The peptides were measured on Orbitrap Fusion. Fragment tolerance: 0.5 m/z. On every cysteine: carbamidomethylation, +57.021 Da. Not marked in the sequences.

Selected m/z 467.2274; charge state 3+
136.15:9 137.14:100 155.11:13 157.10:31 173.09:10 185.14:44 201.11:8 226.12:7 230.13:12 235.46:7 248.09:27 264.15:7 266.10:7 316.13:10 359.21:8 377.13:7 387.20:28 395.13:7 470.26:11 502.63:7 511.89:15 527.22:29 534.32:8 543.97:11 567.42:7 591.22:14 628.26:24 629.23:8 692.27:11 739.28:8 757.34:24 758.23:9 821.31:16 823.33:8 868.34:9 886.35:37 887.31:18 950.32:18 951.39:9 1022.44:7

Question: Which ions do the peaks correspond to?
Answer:
y2+ +MR[+10.0083]: 316.13
y3+ +A: 387.20
y5+ +GM[+15.9949]: 591.22
y6+ +T: 692.27
y7+ +E: 821.31
y8+ +E: 950.32
y9++ +K[+8.0142]: 543.97
b4++: 226.12
a2+: 157.10
y1+ or b2+: 185.14
y8+ isotope: 951.39

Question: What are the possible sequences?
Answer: LAEK[+8.0142]EETGM[+15.9949]AMR[+10.0083]
Match confidence: almost certain, 99%

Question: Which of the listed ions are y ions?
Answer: y2, y3, y5, y6, y7, y8 and y9.